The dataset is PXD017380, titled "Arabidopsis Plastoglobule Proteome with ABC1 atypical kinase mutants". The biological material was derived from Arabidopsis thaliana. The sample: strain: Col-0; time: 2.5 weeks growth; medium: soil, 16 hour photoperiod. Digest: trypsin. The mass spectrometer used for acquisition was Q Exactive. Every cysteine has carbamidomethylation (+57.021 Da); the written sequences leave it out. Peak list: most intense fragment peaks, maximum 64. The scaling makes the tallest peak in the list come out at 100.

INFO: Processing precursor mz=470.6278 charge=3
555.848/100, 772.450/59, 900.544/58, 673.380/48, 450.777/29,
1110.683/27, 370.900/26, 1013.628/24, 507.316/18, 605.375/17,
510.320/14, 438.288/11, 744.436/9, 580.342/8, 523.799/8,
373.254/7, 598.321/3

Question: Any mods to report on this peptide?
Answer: No.

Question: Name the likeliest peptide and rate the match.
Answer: VTVPLKVYHVVR
Probability: 0.99

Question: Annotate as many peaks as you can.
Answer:
373.254 y3
673.380 y5
772.450 y6
1013.628 y8
507.316 y8 2+
1110.683 y9
555.848 y9 2+
370.900 y9 3+
605.375 y10 2+
510.320 b5
900.544 b8
450.777 b8 2+